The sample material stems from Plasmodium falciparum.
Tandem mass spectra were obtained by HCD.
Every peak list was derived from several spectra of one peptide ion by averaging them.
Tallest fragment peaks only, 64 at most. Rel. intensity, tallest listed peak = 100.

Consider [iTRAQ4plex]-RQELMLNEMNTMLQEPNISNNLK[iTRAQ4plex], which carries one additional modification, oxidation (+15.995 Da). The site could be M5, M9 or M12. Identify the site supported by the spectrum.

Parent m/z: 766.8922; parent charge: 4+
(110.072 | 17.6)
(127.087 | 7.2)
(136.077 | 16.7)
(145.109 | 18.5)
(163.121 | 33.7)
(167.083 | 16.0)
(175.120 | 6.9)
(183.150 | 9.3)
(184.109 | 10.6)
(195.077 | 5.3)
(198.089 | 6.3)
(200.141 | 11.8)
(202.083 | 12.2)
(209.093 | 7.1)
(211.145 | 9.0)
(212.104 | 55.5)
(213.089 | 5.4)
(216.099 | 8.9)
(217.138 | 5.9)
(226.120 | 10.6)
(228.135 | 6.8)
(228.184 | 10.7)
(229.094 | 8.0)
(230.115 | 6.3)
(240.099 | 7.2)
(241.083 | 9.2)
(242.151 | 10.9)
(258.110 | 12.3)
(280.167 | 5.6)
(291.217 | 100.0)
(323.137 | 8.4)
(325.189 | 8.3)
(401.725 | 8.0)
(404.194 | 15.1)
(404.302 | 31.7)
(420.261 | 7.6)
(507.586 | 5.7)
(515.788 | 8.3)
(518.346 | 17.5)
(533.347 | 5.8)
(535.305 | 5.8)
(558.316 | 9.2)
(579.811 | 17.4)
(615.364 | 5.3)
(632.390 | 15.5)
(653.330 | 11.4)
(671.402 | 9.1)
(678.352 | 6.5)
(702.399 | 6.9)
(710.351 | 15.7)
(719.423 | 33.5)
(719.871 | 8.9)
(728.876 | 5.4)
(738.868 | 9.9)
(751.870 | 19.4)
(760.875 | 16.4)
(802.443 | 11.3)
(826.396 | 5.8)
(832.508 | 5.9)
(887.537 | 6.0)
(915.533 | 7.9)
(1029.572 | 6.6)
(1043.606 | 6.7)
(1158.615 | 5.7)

The site turns out to be M9: [iTRAQ4plex]-RQELMLNEM[Oxidation]NTMLQEPNISNNLK[iTRAQ4plex]. The ions b9^2+ at 653.330, b10^2+ at 710.351 and b11^2+ at 760.875 fit M9 and not M12. M9 fits b5^2+ at 401.725, b8^2+ at 579.811 and b5 at 802.443; the alternative, M5, fails to.

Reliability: 99%
Explained peaks:
145.109  intact tag
184.109  internal PN-CO
198.089  internal NT-H2O
200.141  internal LN-CO
202.083  internal SN
212.104  internal PN
216.099  internal NT
228.135  internal LN
229.094  internal NN
230.115  internal QE-CO
240.099  internal QE-H2O
242.151  internal LQ
258.110  internal QE
291.217  y1
325.189  internal PNI
401.725  b5^2+
404.302  y2
518.346  y3
558.316  b3
579.811  b8^2+
615.364  y4-NH3
632.390  y4
653.330  b9^2+
671.402  b4
702.399  y5-NH3
710.351  b10^2+
719.423  y5
751.870  b11-H2O^2+
760.875  b11^2+
802.443  b5
826.396  b12^2+
832.508  y6
887.537  a6
915.533  b6
1029.572  b7
1043.606  y8
1158.615  b8